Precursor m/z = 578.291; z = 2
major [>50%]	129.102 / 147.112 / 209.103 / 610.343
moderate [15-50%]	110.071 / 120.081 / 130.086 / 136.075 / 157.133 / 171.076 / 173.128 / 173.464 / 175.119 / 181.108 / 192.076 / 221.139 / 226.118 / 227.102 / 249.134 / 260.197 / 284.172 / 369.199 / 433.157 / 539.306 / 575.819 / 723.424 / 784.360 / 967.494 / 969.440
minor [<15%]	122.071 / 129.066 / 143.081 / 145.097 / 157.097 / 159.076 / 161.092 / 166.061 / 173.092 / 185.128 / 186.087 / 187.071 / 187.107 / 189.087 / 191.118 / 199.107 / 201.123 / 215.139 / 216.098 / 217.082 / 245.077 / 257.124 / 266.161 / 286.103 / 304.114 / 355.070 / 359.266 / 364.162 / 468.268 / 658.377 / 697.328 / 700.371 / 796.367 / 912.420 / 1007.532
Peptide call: STDEIAAVGHR
Match confidence: very strong, 99%
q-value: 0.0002
Fragment assignments:
- 110.07: immonium H
- 161.09: a2
- 171.08: b2-H2O
- 175.12: y1
- 189.09: b2
- 286.10: b3-H2O
- 304.11: b3
- 369.20: y3
- 433.16: b4
- 468.27: y4
- 539.31: y5
- 610.34: y6
- 723.42: y7
- 967.49: y9

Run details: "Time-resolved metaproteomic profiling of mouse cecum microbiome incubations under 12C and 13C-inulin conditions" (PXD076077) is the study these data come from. The protease here was trypsin. The instrument in this experiment was Orbitrap Fusion; ions were fragmented by HCD.